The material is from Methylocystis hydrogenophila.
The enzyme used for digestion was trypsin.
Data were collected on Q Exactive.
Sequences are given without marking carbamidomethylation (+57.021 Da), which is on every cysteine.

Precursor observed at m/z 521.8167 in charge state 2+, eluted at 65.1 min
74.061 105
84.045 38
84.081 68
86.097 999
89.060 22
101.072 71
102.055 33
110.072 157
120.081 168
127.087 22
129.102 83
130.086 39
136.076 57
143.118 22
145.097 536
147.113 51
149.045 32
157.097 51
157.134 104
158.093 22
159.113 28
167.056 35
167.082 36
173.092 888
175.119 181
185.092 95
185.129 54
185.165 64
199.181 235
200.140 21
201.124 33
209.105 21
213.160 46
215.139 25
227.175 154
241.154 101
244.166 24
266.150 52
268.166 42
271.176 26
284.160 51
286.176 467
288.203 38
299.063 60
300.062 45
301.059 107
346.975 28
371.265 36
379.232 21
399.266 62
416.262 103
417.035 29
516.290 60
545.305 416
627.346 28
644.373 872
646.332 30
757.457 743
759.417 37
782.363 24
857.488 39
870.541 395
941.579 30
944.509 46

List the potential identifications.
TALLVEQLR (confidence 99%)

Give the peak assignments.
mz,ion
86.097,imm(L/I)
173.092,b2
644.373,y5
757.457,y6
145.097,a2
286.176,b3
545.305,y4
870.541,y7
199.181,int(LL-CO)
175.119,y1
227.175,int(LL)
74.061,a1
157.134,int(AL-CO)
416.262,y3
101.072,imm(Q)
185.165,int(LV-CO)
185.129,int(AL)
213.160,int(LV)
268.166,b3-H2O
84.045,imm(E-H2O)
288.203,y2
102.055,imm(E)
941.579,y8
627.346,y5-NH3
271.176,y2-NH3
158.093,y1-NH3
379.232,y6^2

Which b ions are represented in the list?
b2 and b3.

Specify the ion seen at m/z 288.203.
The signal at m/z 288.203 is annotated y2: the last 2 residues (LR), charge 1+.

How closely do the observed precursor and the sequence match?
The theoretical m/z is 521.8164, which gives an error of +0.6 ppm.

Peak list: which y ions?
y1, y2, y3, y4, y5, y6, y7 and y8.